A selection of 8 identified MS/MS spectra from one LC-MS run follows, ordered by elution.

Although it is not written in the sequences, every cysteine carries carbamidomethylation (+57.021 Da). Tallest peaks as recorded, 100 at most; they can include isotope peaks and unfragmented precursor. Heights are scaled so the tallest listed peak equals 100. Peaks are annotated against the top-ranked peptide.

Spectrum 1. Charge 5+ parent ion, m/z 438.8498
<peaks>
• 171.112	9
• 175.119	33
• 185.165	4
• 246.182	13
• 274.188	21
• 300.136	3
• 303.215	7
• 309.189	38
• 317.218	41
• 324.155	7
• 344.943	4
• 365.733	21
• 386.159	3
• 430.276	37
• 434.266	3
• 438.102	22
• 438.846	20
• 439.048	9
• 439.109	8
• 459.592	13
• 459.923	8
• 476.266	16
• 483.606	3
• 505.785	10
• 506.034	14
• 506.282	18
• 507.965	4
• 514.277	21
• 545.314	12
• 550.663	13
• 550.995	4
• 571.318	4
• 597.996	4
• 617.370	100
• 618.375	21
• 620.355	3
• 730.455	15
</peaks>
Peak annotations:
175.12,y1 +R
303.22,y2 +K
617.37,y6
309.19,y6++
730.46,y7 +I
365.73,y7++
434.27,y8++ +H
514.28,y9++ +C
620.36,y11++ +VI
459.59,y12+++ +H
171.11,b2 +GL
476.27,b9++
438.85,p^5
439.05,p^5 13C
459.92,y12+++ 13C
618.38,y6 13C
Leading candidate: GLTKETLAHVICHIGGSLKR, probable, 90%
Explained intensity: 58%
Bond coverage: 9 of 19
Source protein: ATP-binding protein (PP_3988, Q88FU4)
Position in protein: 93-112
Residues whose order the peaks leave open: G1-L2, T3-A8, V10-I11, G15-L18

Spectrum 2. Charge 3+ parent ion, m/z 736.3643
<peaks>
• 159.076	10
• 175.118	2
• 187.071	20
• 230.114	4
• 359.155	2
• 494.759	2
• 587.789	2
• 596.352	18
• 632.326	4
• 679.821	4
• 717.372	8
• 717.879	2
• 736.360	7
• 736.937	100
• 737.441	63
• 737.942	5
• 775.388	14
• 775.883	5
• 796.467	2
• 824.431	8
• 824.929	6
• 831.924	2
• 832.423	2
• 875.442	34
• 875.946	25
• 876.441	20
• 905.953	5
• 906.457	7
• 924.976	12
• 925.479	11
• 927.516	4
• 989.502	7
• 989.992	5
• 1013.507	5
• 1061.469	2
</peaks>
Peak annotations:
175.12,y1 +R
494.76,y8++
587.79,y10++ +AD
775.39,y13++ +FID
831.92,y14++ +L
875.44,y15++ +S
924.98,y16++ +V
989.50,y17++ +E
159.08,b2 +TG
230.11,b3 +A
359.16,b4 +E
187.07,DA internal
775.88,y13++ 13C
832.42,y14++ 13C
875.95,y15++ 13C
876.44,y15++ 13C2
925.48,y16++ 13C
Leading candidate: TGAEVSLFIDADERQIEASR, probable, 90%
Explained intensity: 41%
Bond coverage: 9 of 19
Source protein: Pyridoxine 5'-phosphate synthase (pdxJ, Q88MY2)
Position in protein: 129-148
Residues whose order the peaks leave open: T1-G2, F8-D10, A11-D12, E13-S19

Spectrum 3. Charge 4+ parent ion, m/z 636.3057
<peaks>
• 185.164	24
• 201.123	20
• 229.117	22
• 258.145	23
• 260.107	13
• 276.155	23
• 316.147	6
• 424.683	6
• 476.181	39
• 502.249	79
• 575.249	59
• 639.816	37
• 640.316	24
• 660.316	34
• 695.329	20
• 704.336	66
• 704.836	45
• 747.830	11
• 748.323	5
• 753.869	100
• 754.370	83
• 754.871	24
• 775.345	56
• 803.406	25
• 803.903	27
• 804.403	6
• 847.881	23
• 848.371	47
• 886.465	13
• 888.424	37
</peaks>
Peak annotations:
276.16,y2 +EK
502.25,y4 +PE
660.32,y6 +SA
775.35,y7 +D
888.42,y8 +I
639.82,y11++ +FDK
704.34,y12++ +E
753.87,y13++ +V
803.41,y14++ +V
260.11,b2 +VC
476.18,b4 +SE
575.25,b5 +V
258.15,y2-H2O
695.33,y12-H2O++
201.12,EV-CO internal
229.12,EV internal
640.32,y11++ 13C
704.84,y12++ 13C
754.37,y13++ 13C
754.87,y13++ 13C2
803.90,y14++ 13C
804.40,y14++ 13C2
Leading candidate: VCSEVFGSAVVEFDKIDSAPEEK, confident, 99%
Explained intensity: 87%
Bond coverage: 12 of 22
Source protein: Elongation factor Tu-B (tufB, Q88QN7)
Position in protein: 35-57
Residues whose order the peaks leave open: V1-C2, S3-E4, F6-A9, F13-K15, S18-A19, P20-E21, E22-K23

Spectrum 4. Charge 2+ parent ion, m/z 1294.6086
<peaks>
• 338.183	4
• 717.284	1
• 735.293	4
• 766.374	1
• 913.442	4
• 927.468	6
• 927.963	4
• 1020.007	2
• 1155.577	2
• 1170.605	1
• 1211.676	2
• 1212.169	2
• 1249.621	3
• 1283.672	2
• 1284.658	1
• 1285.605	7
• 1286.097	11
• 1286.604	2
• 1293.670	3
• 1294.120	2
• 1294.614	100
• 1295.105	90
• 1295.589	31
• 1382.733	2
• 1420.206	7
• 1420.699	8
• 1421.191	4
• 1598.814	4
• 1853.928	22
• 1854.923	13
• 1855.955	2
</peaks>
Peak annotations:
338.18,y2 +YR
766.37,y6
913.44,y7 +F
1155.58,y9 +EI
1283.67,y10 +K
1382.73,y11 +V
1598.81,y13 +SE
1853.93,y16 +PSA
927.47,y16++
1020.01,y18++ +GQ
735.29,b7
717.28,b7-H2O
1285.61,p-H2O++
1294.61,p++
927.96,y16++ 13C
1286.10,p-H2O++ 13C
1286.60,p-H2O++ 13C2
1295.11,p++ 13C
1854.92,y16 13C
Leading candidate: FSGEEGQPSASEVKEIFGEIEYR, probable, 90%
Explained intensity: 81%
Bond coverage: 9 of 22
Source protein: Polyribonucleotide nucleotidyltransferase (pnp, Q88DW0)
Position in protein: 282-304
Residues whose order the peaks leave open: F1-E5, G6-Q7, P8-A10, S11-E12, E15-I16, G18-E21, Y22-R23

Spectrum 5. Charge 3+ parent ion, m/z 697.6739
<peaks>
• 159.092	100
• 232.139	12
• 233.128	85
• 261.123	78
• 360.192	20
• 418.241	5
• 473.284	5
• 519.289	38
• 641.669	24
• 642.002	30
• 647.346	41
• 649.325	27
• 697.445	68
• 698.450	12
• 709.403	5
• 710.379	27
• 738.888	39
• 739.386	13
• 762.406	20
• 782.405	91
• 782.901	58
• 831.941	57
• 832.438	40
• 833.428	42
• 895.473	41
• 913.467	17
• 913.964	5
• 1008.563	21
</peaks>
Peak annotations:
232.14,y2 +GR
418.24,y4 +SV
519.29,y5 +T
647.35,y6 +Q
833.43,y7 +W
159.09,Imm-W
Leading candidate: LGLQSNWDASWWQTSVGR, probable, 90%
Explained intensity: 23%
Bond coverage: 5 of 17
Source protein: Lipid A deacylase (pagL-I, Q88PW1)
Position in protein: 42-59
Residues whose order the peaks leave open: L1-W11, S15-V16, G17-R18

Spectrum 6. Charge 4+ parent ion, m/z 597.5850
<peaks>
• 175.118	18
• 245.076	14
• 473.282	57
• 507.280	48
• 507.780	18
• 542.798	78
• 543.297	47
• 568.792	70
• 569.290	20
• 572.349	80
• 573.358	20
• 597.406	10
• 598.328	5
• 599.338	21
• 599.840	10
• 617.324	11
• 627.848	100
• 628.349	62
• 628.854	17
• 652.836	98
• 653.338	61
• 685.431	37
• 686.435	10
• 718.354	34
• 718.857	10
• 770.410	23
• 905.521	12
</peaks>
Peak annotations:
175.12,y1 +R
473.28,y4 +NIA
572.35,y5 +V
685.43,y6 +L
905.52,y8 +GY
507.28,b9++
542.80,b10++ +A
599.34,b11++ +L
627.85,b12++ +G
770.41,b15++ +VEG
507.78,b9++ 13C
543.30,b10++ 13C
599.84,b11++ 13C
628.35,b12++ 13C
628.85,b12++ 13C2
686.44,y6 13C
Leading candidate: HLVDAHVLQALGVEGYLVNIAR, probable, 90%
Explained intensity: 64%
Bond coverage: 10 of 21
Source protein: D-isomer specific 2-hydroxyacid dehydrogenase family protein (PP_4316, Q88EY4)
Position in protein: 209-230
Residues whose order the peaks leave open: H1-Q9, V13-E14, N19-A21

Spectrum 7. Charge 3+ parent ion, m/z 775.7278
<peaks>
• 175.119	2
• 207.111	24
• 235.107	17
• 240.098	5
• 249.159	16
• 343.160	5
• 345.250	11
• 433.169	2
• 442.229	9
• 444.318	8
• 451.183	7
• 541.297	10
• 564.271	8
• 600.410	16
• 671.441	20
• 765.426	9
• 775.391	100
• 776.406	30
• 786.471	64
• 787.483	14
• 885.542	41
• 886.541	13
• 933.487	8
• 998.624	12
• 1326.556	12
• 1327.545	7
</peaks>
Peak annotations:
345.25,y3 +VVK
444.32,y4 +V
600.41,y6 +GV
671.44,y7 +A
786.47,y8 +D
885.54,y9 +V
998.62,y10 +L
235.11,b2 +AY
451.18,b4 +SE
564.27,b5 +I
1326.56,b11
433.17,b4-H2O
207.11,a2
775.39,p+++
343.16,IND internal
886.54,y9 13C
Leading candidate: AYSEINDFEEQLVDAGVVVVK at M+1, probable, 90%
Explained intensity: 77%
Bond coverage: 10 of 20
Residues whose order the peaks leave open: A1-Y2, S3-E4, N6-Q11, G16-V17, V19-K21

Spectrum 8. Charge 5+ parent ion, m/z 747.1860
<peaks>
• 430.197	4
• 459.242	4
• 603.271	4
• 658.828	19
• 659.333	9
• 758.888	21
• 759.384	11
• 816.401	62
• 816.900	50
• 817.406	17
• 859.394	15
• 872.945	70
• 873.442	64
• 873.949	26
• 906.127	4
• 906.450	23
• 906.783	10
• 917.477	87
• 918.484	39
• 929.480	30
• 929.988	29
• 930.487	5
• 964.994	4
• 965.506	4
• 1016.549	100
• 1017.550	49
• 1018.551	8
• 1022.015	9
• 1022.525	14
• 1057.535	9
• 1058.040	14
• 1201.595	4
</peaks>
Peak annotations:
658.83,y11++
758.89,y13++ +SL
816.40,y14++ +D
872.95,y15++ +L
929.48,y16++ +L
964.99,y17++ +A
1022.02,y18++ +N
1057.54,y19++ +A
906.13,y25+++
917.48,b9
459.24,b9++
1016.55,b10 +V
603.27,PAFSAE internal
659.33,y11++ 13C
759.38,y13++ 13C
816.90,y14++ 13C
817.41,y14++ 13C2
873.44,y15++ 13C
873.95,y15++ 13C2
918.48,b9 13C
929.99,y16++ 13C
930.49,y16++ 13C2
1017.55,b10 13C
1018.55,b10 13C2
1022.53,y18++ 13C
1058.04,y19++ 13C
Leading candidate: LAAHPQIGEVPAFSAEANALLDSLATDFKLEHAER, probable, 90%
Explained intensity: 93%
Bond coverage: 10 of 34
Source protein: Adenylosuccinate lyase (purB, Q88FR7)
Position in protein: 47-81
Residues whose order the peaks leave open: L1-E9, P11-E16, S23-L24, A25-R35

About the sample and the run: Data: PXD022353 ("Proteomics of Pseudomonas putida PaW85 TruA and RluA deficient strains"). Organism(s): Pseudomonas putida KT2440. Recorded for this sample: strain: PaW85 (KT2440 isogenic); material: whole cells; genotype: wild type; medium: M9 glucose + casamino acids; time: mid-log phase. The proteins had been digested by trypsin. Data acquired on LTQ Orbitrap XL.